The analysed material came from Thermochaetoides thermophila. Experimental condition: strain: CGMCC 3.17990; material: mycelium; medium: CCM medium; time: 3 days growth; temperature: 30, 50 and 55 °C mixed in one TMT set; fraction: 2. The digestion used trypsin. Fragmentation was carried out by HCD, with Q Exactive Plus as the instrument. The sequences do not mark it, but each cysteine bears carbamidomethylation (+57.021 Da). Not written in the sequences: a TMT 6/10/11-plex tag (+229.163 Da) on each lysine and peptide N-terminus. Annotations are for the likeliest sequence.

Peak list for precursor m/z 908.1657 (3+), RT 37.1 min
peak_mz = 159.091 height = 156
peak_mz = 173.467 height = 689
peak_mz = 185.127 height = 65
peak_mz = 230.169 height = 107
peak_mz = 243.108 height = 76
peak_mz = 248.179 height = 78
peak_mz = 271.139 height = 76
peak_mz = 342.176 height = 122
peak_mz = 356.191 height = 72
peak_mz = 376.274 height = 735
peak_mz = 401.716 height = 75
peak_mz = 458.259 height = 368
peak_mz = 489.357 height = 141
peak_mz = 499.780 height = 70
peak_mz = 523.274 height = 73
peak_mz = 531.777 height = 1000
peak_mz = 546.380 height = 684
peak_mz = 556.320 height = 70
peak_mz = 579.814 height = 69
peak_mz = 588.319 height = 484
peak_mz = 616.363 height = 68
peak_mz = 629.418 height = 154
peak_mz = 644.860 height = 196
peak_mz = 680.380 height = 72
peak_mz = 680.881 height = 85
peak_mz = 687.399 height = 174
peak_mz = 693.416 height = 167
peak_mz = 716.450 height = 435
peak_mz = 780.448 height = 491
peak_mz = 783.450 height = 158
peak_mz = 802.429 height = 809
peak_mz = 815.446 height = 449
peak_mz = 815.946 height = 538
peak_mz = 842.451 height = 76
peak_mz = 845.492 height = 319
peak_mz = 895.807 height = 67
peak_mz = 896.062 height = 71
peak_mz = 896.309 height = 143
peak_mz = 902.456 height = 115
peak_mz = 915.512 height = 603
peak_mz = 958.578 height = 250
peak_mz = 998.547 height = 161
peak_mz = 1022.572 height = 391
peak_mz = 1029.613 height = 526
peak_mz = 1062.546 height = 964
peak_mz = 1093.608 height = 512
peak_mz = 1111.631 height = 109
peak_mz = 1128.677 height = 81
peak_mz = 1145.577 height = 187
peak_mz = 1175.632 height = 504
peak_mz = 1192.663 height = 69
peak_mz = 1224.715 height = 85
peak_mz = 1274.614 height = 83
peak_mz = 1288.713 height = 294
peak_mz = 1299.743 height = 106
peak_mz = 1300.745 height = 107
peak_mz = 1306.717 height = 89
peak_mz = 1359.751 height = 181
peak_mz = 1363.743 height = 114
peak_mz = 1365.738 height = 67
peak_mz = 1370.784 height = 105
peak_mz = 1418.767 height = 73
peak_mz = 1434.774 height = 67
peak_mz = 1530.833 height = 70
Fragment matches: [(159.091, "imm(W)"), (185.127, "internal LA"), (230.169, "tag ion"), (243.108, "internal AGN"), (271.139, "internal GNV"), (342.176, "internal AGNV"), (356.191, "internal LAGN"), (376.274, "y1"), (489.357, "y2"), (546.380, "y3"), (616.363, "b3"), (629.418, "y4-CH4SO"), (644.860, "y10-H2O++"), (687.399, "b4"), (693.416, "y4"), (716.450, "y5-CH4SO"), (780.448, "y5"), (802.429, "b5"), (845.492, "y6-CH4SO"), (915.512, "b6"), (958.578, "y7-CH4SO"), (998.547, "b7-CH4SO"), (1022.572, "y7"), (1029.613, "y8-CH4SO"), (1062.546, "b7"), (1093.608, "y8"), (1111.631, "b8-CH4SO"), (1128.677, "y9-CH4SO"), (1175.632, "b8"), (1224.715, "b9-CH4SO"), (1288.713, "b9"), (1299.743, "y11-CH4SO"), (1300.745, "y11-CH4SO M+1"), (1306.717, "y10"), (1359.751, "b10"), (1363.743, "y11"), (1370.784, "y12-CH4SO"), (1434.774, "y12")]
First choice: ISWADLM[Oxidation]LLAGNVALESM[Oxidation]GLK (prob. 99%)
Molecular formula: C116[13C]8H206N26[15N]2O35S2
Calculated mass: 2721.4851 Da
Bond coverage: 16 of 20
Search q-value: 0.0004
Species: Chaetomium thermophilum
Order taken from the database: I1-W3, N12-V13, L15-E16